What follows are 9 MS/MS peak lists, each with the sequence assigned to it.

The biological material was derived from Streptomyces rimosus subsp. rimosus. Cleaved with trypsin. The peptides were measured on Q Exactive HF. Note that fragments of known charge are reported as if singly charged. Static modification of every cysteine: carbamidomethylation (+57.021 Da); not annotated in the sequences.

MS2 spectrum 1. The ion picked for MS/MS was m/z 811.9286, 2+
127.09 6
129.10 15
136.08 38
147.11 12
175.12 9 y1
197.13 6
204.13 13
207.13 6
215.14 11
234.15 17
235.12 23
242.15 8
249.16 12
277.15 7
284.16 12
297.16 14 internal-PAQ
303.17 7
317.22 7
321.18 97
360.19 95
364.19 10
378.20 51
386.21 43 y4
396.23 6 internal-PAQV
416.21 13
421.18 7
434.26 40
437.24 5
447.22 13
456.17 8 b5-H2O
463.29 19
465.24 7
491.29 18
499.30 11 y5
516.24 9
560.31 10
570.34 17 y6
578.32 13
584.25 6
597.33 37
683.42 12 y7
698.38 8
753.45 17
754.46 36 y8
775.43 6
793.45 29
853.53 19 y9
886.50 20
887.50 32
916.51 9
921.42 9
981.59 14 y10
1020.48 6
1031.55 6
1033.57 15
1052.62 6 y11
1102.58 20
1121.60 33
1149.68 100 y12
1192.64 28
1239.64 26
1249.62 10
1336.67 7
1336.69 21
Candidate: EADGTPAQVALALPGGR 99%
Elemental formula: C69H115N21O24 | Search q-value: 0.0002 | Source protein: glycogen phosphorylase (malP, A0ABY3YXX4) | Residues: 191-207 | Measured neutral mass: 1621.843 Da

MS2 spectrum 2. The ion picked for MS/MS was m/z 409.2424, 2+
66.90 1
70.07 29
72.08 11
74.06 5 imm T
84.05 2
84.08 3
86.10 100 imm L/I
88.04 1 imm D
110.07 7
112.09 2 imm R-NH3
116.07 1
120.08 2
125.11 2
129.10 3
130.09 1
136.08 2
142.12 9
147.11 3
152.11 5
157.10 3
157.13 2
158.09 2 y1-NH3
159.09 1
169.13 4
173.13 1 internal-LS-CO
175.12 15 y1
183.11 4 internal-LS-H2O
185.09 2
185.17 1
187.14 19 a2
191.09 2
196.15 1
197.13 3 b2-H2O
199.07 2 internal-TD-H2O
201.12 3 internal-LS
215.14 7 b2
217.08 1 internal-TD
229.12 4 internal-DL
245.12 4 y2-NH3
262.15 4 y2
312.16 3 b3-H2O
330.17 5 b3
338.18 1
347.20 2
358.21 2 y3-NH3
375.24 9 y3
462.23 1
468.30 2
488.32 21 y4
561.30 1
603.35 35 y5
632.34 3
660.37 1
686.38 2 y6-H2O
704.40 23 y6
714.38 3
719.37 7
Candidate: LTDLLSR 99%
Elemental formula: C35H64N10O12 | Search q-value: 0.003 | Source protein: Adenylosuccinate lyase (purB, A0ABY3ZEC3) | Residues: 178-184 | Measured neutral mass: 816.470 Da

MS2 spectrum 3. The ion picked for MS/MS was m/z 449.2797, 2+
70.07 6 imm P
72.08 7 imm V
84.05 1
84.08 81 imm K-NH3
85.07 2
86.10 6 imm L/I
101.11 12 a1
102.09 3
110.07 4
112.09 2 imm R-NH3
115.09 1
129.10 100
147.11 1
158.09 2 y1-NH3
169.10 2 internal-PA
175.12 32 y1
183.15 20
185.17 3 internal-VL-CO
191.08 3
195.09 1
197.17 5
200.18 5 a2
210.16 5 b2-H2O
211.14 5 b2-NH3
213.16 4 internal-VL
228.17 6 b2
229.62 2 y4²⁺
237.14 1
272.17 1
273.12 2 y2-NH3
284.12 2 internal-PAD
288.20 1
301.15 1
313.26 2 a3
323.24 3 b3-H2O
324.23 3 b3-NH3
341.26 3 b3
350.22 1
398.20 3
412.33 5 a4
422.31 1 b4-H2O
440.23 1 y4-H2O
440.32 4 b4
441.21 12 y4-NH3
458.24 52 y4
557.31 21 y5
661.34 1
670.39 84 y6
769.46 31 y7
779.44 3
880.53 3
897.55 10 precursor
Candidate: KVLVPADR 99%
Elemental formula: C40H72N12O11 | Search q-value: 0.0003 | Source protein: ATP-binding protein (SRIMR7_13685, A0ABY3YYS5) | Residues: 49-56 | Measured neutral mass: 896.545 Da

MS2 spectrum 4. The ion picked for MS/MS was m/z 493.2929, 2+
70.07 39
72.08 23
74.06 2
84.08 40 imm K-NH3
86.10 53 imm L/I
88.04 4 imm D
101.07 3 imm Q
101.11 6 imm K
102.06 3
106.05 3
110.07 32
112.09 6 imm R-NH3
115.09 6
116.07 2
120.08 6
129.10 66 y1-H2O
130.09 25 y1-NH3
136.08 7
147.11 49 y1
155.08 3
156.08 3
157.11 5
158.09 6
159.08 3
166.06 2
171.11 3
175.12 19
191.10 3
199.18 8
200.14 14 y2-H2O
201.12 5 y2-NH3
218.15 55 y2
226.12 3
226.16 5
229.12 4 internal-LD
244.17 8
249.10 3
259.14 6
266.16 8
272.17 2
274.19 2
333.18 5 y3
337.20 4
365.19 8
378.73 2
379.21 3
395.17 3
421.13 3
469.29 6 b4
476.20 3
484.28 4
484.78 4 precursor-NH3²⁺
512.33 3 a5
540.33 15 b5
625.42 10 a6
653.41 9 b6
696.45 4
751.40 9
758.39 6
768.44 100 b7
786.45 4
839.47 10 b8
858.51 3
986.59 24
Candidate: RQIAALDAK 99%
Elemental formula: C42H76N14O13 | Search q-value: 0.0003 | Source protein: SPFH domain / Band 7 family protein (SRIMR7_26010, A0ABY3Z5P4) | Residues: 487-495 | Measured neutral mass: 984.571 Da

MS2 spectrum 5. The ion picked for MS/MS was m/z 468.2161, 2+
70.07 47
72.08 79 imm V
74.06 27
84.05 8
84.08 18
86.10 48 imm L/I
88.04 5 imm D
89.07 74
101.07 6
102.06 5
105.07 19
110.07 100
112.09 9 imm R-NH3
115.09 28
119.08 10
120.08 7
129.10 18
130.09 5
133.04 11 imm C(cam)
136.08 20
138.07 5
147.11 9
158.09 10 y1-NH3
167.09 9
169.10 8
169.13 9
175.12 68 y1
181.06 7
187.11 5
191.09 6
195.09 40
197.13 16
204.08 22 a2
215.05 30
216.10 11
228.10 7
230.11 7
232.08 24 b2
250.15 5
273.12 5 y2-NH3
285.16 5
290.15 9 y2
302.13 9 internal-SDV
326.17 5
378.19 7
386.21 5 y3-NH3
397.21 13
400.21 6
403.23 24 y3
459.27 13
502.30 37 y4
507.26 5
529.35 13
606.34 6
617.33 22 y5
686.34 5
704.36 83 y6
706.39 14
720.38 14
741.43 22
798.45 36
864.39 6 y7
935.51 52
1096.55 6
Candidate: ACSDVLDR 99%
Elemental formula: C36H62N12O15S | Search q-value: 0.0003 | Source protein: Acyl-CoA dehydrogenase, middle domain (SRIMR7_00525, A0ABY3YSB8) | Residues: 274-281 | Measured neutral mass: 934.418 Da

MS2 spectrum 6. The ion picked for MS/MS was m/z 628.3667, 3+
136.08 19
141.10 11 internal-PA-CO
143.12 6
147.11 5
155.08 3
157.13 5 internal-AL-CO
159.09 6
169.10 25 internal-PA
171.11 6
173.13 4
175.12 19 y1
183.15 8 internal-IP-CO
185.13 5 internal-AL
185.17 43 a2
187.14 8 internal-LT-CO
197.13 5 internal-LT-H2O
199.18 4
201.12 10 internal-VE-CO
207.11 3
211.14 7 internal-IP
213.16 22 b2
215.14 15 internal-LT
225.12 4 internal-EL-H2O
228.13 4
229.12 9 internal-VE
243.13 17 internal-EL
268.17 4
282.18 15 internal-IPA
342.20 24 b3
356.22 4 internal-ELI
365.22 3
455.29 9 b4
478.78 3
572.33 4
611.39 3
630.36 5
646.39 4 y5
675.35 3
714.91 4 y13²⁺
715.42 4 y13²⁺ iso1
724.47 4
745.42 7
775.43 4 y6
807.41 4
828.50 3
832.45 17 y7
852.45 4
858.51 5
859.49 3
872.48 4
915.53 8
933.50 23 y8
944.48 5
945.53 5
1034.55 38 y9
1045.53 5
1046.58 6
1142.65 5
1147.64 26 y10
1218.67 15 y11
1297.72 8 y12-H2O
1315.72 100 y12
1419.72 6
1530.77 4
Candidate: LVELIPALTTGEETIKR 99%
Elemental formula: C84H147N21O27 | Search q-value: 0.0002 | Source protein: 3-hydroxybutyryl-CoA dehydrogenase (fadB4, A0ABY3ZAL3) | Residues: 152-168 | Measured neutral mass: 1882.078 Da

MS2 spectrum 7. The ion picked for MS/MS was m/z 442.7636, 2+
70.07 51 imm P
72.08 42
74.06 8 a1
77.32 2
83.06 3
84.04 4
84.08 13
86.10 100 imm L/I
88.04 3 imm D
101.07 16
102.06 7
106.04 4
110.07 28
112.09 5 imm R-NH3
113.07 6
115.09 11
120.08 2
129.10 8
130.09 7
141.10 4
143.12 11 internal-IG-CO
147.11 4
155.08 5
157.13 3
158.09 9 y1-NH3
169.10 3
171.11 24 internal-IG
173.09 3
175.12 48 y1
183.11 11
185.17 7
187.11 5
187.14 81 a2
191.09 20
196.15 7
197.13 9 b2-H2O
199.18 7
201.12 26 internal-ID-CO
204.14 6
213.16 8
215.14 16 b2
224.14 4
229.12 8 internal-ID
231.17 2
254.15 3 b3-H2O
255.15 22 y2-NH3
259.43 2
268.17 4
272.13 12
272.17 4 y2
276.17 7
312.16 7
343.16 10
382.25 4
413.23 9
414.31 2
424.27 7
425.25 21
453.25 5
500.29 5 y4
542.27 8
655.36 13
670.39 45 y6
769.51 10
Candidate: TIGIDLPR 90%
Elemental formula: C39H69N11O12 | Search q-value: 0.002 | Source protein: Endopeptidase (SRIMR7_21915, A0ABY3Z3W2) | Residues: 195-202 | Measured neutral mass: 883.513 Da

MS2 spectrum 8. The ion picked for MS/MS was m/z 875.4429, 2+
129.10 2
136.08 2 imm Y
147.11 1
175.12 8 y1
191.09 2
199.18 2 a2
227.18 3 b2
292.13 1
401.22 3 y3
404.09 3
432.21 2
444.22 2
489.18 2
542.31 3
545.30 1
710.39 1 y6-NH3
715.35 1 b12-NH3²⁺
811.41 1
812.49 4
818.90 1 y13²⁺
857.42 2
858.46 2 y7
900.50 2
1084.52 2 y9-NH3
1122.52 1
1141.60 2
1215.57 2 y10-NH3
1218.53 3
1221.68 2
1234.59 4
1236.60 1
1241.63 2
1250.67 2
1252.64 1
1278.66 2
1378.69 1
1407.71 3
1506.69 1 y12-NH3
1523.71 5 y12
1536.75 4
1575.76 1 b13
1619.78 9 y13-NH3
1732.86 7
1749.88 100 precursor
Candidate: ILYQMNEMGLRPER 90%
Elemental formula: C75H124N22O22S2 | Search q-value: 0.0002 | Source protein: DNA topoisomerase (ATP-hydrolyzing) (gyrA1, A0ABY3Z1W3) | Residues: 58-71 | Measured neutral mass: 1748.871 Da

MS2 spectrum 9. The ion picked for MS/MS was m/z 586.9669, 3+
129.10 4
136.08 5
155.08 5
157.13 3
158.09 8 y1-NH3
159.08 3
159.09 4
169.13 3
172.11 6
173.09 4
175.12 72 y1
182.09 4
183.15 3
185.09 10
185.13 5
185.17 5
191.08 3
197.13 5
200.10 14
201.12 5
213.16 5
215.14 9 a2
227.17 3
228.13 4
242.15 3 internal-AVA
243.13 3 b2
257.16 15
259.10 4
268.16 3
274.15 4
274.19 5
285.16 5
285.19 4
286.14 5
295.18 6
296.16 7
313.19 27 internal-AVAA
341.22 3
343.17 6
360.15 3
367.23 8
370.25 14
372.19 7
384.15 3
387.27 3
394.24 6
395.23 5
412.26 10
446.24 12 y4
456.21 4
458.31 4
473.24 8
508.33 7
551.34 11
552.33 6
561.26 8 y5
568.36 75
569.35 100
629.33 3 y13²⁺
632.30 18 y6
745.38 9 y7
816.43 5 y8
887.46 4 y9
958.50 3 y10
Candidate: ELTGTEAVAAALADAAER 99%
Elemental formula: C73H123N21O29 | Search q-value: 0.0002 | Source protein: Acyl-CoA synthetase (SRIMR7_25025, A0ABY3ZAE4) | Residues: 171-188 | Measured neutral mass: 1757.879 Da